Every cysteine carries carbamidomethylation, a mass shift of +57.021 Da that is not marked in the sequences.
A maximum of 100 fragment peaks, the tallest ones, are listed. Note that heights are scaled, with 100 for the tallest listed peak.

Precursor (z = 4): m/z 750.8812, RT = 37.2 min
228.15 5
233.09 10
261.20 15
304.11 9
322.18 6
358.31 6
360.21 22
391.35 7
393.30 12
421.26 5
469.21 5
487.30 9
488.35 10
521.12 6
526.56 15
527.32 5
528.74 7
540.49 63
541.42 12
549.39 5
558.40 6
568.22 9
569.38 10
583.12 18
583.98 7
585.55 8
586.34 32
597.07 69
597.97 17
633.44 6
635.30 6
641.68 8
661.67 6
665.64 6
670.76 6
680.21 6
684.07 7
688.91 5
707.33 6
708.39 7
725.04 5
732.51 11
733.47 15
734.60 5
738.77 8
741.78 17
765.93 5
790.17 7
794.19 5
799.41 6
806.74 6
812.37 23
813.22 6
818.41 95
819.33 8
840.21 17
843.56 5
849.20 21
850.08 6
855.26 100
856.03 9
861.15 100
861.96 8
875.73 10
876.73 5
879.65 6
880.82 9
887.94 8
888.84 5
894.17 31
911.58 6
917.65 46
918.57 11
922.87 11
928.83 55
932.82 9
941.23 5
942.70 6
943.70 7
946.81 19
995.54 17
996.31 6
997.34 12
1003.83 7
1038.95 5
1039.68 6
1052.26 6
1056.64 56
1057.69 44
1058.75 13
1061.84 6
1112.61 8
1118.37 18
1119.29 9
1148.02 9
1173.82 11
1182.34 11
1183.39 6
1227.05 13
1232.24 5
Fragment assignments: {"861.15": "y24³⁺", "818.41": "y23³⁺", "928.83": "b26³⁺", "917.65": "y26³⁺", "894.17": "y25³⁺", "946.81": "b18²⁺ or y27³⁺", "840.21": "y15²⁺", "741.78": "y20³⁺", "1227.05": "y23²⁺", "997.34": "y18²⁺", "875.73": "y16²⁺", "233.09": "b2-H2O", "304.11": "b3-H2O", "932.82": "y17²⁺", "1148.02": "y21²⁺", "707.33": "b7", "322.18": "b3", "421.26": "b4", "549.39": "b5"}
ID: YSAVQGTATEENATAIQREAVQHIVDAK (prob. 99%)
Mass error: +0.3 ppm
Bonds covered: 11 of 27
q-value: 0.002
From protein: Uncharacterized ABC transporter extracellular-binding protein YurO (yurO, O32156)
Residues: 344-371
Taxon: Bacillus subtilis
Order not fixed by the main ion series: Y1-S2, G6-T7, T9-E10, T14-D26, A27-K28

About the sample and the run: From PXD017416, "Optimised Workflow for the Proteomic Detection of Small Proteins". The sample was obtained from Bacillus subtilis subsp. subtilis str. 168. Conditions of this sample: strain: 168 trp+; material: cells (intracellular proteins); extract: Lys-C digest; method: LTQ Orbitrap Elite, CID. Tandem mass spectra were obtained by CID. Fragments were measured at unit resolution, so match them within 0.5 m/z.